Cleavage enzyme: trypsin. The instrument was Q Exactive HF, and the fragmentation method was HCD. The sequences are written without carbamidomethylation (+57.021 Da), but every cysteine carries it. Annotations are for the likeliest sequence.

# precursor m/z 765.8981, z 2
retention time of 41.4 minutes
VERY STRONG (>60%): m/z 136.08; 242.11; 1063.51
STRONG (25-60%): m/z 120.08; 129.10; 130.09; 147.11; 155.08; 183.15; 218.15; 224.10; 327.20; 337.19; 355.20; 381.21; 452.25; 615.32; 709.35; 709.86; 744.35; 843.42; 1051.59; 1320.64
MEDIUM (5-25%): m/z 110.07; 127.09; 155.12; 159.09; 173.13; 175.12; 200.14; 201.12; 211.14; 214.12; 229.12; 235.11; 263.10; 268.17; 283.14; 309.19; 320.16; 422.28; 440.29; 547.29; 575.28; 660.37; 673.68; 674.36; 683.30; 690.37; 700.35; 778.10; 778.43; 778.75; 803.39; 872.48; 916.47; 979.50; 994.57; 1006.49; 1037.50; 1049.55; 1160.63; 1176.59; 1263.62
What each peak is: 147.11 y1, 218.15 y2, 381.21 y3, 452.25 y4, 615.32 y5, 744.35 y6, 843.42 y7, 1006.49 y8, 1063.51 y9, 1176.59 y10, 1263.62 y11, 1320.64 y12, 709.35 y13^2, 211.14 b2, 268.17 b3, 355.20 b4, 916.47 b9, 129.10 y1-H2O, 130.09 y1-NH3, 200.14 y2-H2O, 201.12 y2-NH3, 700.35 y13-H2O^2, 337.19 b4-H2O, 183.15 a2, 327.20 a4, 127.09 int PG-CO, 155.08 int PG, 224.10 int PGS-H2O, 229.12 int VE, 235.11 int YA, 242.11 int PGS, 320.16 int GYV, 575.28 int PGSIGY, 136.08 immonium Y, 709.86 y13^2 iso1
Ranking:
1. LPGSIGYVEYAYAK (very strong)
PTMs: none
Formula: C73H107N15O21
Matched intensity: 74%
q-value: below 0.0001
Measured neutral mass: 1529.782 Da
Residues the ladder does not order: none